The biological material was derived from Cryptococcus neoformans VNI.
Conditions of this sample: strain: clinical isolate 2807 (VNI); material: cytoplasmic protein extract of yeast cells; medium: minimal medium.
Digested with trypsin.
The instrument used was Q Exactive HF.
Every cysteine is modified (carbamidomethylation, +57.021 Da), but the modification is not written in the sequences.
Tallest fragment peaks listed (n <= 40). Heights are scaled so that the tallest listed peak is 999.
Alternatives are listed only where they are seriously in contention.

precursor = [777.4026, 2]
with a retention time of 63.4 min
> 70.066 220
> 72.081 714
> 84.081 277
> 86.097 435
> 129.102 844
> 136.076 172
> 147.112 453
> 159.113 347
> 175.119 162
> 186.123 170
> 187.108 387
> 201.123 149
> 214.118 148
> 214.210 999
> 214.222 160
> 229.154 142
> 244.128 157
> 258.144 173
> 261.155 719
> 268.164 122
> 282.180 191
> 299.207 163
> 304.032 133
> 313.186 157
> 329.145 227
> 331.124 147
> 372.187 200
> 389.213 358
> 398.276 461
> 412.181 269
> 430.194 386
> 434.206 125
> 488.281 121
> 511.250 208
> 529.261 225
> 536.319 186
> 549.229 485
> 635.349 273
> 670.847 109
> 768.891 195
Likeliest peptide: VNDTVKFDFVQNK (prob. 0.99)
PTMs: none; Chemical formula: C70H108N18O22; Calculated mass: 1552.7886 Da; Share of listed intensity explained: 55%; Cleavages seen: 9 of 12; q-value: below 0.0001; Protein match: 40S ribosomal protein S4 (CNAG_00640, J9VF99); Residues: 156-168; Species: Cryptococcus neoformans
Fragment annotation: {"immonium V": 72.081, "immonium K-NH3": 84.081, "y1-H2O": 129.102, "y1": 147.112, "a2": 186.123, "int. TV": 201.123, "b2": 214.118, "y2-NH3": 244.128, "y2": 261.155, "b3": 329.145, "int. NDT": 331.124, "y3-NH3": 372.187, "y3": 389.213, "b4-H2O": 412.181, "b4": 430.194, "y4": 488.281, "b5-H2O": 511.250, "b5": 529.261, "y5": 635.349, "y11^2": 670.847, "p-NH3^2": 768.891}